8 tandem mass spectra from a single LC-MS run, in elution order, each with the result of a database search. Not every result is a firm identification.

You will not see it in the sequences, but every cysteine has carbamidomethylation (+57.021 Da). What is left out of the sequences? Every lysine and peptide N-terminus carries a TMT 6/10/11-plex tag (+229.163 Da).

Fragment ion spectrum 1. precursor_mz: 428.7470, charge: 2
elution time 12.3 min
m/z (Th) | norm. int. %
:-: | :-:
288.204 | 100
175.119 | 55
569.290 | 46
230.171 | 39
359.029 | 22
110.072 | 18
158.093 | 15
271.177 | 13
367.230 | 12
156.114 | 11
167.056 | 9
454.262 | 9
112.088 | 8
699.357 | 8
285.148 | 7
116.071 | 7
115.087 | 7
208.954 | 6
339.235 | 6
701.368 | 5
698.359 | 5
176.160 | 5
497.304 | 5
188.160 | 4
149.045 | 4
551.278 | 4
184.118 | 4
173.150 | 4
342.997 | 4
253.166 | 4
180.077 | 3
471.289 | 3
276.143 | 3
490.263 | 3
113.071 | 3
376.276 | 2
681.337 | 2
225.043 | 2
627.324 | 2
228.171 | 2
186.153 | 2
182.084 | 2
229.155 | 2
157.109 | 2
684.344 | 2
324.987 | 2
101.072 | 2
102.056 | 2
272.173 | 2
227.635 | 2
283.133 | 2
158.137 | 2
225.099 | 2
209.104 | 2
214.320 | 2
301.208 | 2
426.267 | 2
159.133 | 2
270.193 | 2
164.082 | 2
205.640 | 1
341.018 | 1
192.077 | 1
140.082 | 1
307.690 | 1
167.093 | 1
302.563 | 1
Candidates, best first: unknown
Precursor neutral mass: 855.479 Da

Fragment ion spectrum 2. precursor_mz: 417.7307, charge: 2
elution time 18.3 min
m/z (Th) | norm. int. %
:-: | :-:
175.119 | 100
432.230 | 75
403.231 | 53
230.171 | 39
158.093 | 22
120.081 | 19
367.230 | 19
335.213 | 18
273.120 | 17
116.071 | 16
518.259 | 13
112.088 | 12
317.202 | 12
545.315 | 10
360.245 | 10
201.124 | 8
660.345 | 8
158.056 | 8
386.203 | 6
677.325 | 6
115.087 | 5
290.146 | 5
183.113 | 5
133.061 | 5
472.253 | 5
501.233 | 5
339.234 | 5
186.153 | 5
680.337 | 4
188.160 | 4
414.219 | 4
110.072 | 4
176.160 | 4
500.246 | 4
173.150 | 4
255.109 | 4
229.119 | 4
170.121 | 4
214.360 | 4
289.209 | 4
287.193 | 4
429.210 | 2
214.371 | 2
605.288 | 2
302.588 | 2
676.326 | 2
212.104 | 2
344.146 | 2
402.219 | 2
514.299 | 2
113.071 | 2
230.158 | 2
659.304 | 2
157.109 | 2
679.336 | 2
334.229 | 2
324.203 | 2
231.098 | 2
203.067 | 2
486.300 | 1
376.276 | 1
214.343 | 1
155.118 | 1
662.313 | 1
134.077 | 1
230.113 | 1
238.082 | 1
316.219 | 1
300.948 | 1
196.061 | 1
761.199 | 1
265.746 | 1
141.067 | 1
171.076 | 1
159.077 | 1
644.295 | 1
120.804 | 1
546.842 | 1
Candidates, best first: unidentified
Precursor neutral mass: 833.447 Da

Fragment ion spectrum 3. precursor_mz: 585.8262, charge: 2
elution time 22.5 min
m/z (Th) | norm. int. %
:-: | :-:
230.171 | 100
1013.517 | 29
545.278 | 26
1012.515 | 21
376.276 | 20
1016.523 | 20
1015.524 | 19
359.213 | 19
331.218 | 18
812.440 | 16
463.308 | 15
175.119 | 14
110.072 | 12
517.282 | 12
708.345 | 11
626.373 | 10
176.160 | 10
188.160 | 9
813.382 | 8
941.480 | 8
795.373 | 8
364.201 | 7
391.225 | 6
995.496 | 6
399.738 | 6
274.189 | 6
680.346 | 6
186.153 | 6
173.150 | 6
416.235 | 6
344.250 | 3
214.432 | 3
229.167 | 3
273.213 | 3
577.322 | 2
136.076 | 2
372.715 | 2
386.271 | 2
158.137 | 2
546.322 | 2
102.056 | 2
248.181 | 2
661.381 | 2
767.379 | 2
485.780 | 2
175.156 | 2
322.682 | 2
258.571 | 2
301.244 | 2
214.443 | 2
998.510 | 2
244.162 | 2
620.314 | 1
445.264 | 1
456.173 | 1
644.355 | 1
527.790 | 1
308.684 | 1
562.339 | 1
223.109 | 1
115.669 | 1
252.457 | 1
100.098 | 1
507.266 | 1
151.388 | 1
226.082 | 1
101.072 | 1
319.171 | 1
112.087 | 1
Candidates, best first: unidentified
Precursor neutral mass: 1169.638 Da

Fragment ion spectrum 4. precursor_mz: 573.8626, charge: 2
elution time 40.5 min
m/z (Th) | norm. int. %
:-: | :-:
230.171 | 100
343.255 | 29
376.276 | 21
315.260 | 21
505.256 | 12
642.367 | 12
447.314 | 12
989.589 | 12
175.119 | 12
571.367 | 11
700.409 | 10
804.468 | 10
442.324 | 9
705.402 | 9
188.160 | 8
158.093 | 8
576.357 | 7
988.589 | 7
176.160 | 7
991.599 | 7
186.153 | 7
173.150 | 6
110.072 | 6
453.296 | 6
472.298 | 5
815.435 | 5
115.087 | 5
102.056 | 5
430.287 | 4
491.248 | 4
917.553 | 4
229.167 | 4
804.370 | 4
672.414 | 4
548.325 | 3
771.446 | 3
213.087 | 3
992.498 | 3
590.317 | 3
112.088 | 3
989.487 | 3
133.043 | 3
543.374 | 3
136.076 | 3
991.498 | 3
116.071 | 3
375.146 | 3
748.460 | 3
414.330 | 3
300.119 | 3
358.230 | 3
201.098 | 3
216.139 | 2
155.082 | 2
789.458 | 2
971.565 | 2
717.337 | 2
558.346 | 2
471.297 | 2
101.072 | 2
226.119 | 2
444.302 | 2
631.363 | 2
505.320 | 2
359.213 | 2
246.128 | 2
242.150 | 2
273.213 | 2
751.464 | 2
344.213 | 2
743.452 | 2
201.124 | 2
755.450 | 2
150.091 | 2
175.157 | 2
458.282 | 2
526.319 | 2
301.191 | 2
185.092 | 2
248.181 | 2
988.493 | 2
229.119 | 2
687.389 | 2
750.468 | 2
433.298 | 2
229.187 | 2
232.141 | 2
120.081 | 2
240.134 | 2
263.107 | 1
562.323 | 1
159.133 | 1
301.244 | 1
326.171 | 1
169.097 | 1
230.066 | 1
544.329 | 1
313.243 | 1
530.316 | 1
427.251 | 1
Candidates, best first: not identified
Precursor neutral mass: 1145.711 Da
Some peaks fit a peptide that may have been co-isolated: ISPDLCGR, charge 2, m/z 573.81; its peaks: y1 175.119, y2 232.141, b2 430.287, y4 505.256, b4 642.367, y6 717.337, b5 755.450, y7 804.370

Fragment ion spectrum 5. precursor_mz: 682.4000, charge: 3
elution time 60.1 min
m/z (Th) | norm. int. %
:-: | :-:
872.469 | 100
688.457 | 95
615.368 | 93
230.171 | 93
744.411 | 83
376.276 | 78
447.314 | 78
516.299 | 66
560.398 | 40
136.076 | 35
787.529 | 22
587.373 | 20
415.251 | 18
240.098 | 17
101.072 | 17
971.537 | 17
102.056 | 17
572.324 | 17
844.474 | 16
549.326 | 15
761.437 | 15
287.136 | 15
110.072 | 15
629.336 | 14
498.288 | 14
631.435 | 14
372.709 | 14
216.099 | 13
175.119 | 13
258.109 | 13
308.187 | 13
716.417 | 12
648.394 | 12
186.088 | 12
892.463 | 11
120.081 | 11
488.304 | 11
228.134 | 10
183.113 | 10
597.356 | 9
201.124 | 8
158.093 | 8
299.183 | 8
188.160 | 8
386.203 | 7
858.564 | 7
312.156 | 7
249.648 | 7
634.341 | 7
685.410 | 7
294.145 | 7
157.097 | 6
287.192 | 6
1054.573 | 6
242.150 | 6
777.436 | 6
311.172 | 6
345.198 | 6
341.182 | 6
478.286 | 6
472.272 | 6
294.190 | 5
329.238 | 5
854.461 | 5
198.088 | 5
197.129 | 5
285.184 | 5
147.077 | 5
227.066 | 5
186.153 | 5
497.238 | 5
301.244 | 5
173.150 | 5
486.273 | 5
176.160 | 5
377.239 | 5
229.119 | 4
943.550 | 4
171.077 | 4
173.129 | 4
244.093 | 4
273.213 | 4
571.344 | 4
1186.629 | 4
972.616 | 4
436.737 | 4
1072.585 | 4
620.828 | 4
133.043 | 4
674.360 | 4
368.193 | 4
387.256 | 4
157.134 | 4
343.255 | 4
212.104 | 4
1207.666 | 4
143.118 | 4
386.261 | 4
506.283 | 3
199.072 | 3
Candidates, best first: none found
Precursor neutral mass: 2044.178 Da

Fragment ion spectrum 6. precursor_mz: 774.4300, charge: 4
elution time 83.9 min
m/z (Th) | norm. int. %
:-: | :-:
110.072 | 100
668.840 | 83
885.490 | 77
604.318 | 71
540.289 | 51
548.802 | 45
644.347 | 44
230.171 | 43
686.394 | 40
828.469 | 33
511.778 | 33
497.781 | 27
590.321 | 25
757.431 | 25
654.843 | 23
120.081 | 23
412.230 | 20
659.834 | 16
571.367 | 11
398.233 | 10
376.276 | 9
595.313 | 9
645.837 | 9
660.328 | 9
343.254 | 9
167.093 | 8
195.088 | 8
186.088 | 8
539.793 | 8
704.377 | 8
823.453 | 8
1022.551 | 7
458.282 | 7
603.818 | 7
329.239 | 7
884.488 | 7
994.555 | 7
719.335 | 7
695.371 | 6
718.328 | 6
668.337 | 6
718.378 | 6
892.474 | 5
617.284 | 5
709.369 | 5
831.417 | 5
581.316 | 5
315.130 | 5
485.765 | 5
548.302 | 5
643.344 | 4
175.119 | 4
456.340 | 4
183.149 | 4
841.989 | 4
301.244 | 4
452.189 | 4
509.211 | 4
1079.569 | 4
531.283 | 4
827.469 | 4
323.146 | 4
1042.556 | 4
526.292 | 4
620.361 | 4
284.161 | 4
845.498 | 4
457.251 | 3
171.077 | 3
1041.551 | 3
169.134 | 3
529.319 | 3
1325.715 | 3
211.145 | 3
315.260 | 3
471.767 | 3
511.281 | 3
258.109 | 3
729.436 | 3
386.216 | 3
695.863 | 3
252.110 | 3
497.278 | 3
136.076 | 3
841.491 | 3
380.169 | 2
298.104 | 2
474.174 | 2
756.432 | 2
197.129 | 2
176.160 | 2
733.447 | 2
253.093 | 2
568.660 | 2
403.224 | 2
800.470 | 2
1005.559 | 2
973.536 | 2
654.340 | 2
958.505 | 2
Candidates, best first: unknown
Precursor neutral mass: 3093.691 Da

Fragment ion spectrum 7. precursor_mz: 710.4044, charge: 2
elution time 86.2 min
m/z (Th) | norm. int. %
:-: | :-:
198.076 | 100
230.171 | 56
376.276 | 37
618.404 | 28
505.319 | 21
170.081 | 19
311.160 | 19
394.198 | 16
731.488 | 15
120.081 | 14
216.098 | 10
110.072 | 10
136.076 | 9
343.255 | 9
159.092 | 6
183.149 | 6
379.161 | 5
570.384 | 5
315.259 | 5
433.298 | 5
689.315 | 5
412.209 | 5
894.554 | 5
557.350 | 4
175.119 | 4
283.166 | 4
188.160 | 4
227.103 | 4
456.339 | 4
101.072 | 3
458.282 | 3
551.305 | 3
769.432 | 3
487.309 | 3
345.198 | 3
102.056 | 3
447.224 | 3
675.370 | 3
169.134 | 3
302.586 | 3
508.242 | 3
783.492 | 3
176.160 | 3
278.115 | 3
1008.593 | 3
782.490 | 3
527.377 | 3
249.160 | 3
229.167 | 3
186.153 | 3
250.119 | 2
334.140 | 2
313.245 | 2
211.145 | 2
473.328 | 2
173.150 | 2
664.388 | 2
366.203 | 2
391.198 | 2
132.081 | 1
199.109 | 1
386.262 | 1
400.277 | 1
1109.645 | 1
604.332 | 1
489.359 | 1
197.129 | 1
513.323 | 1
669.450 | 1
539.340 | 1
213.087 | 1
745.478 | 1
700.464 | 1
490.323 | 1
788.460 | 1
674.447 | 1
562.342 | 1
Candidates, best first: no reliable match
Precursor neutral mass: 1418.794 Da

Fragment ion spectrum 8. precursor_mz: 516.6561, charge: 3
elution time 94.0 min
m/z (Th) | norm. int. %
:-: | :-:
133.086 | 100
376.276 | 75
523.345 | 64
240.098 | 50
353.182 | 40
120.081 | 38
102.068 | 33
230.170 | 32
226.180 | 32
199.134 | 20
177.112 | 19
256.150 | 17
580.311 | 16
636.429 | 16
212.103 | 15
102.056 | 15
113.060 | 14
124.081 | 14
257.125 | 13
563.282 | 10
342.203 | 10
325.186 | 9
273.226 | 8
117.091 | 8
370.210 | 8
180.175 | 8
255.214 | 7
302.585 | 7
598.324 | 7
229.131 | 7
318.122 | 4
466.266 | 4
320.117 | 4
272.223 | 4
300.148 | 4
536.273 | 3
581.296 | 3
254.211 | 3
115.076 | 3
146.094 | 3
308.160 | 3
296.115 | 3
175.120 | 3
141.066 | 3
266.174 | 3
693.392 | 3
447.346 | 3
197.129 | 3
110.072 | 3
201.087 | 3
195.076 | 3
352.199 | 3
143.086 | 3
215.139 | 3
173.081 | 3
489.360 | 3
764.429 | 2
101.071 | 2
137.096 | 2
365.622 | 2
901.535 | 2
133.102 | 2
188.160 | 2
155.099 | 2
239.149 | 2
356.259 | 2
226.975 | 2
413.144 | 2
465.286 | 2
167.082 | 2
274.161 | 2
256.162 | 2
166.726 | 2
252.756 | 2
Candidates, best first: no confident match
Precursor neutral mass: 1546.946 Da

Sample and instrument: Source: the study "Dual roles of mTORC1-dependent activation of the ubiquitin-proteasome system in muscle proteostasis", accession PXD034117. Source species: Mus musculus. Recorded for this sample: material: skeletal muscle. For digestion, trypsin was used. The mass spectrometer was Q Exactive HF.